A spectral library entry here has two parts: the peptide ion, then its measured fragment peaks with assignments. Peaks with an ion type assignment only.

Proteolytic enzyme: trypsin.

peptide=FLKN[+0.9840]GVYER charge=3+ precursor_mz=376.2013
peak 120.081 / 100 <F immonium>, peak 467.228 / 98 <y3>, peak 136.076 / 51 <Y immonium>, peak 738.341 / 38 <y6>, peak 175.119 / 38 <y1>,
peak 304.162 / 32 <y2>, peak 561.303 / 27 <b5>, peak 233.162 / 18 <a2>, peak 623.314 / 16 <y5>, peak 372.224 / 9 <b3-NH3>,
peak 400.219 / 8 <int KN[+0.9840]GV>, peak 234.117 / 8 <y3++>, peak 102.055 / 8 <E immonium>, peak 866.439 / 7 <y7>, peak 301.150 / 7 <int KN[+0.9840]G>,
peak 450.198 / 5 <y3-NH3>, peak 720.325 / 5 <y6-H2O>
Estimated probability: 0.99

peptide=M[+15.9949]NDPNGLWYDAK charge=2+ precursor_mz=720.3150
peak 129.102 / 100 <y1-H2O>, peak 1063.521 / 55 <y9>, peak 682.319 / 24 <y5>, peak 262.086 / 22 <b2>, peak 377.115 / 19 <b3>,
peak 218.152 / 16 <y2>, peak 852.425 / 16 <y7>, peak 496.241 / 15 <y4>, peak 147.111 / 13 <y1>, peak 333.177 / 11 <y3>,
peak 966.470 / 10 <y8>, peak 313.116 / 8 <b3-CH4SO>, peak 1178.551 / 8 <y10>, peak 360.086 / 7 <b3-NH3>, peak 198.089 / 7 <b2-CH4SO>,
peak 245.058 / 7 <b2-NH3>, peak 1046.501 / 6 <y9-NH3>, peak 159.089 / 5 <W immonium>
Estimated probability: 0.99

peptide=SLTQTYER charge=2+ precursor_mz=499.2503
peak 797.379 / 100 <y6>, peak 173.128 / 75 <a2>, peak 568.273 / 43 <y4>, peak 696.331 / 32 <y5>, peak 779.368 / 14 <y6-H2O>,
peak 175.119 / 11 <y1>, peak 467.225 / 11 <y3>, peak 679.304 / 11 <y5-NH3>, peak 136.076 / 10 <Y immonium>, peak 230.114 / 10 <int TQ>,
peak 304.164 / 6 <y2>, peak 339.664 / 4 <y5-H2O++>, peak 892.456 / 4 <y7-H2O>, peak 302.172 / 3 <b3>, peak 212.102 / 3 <int TQ-H2O>
Estimated probability: 0.99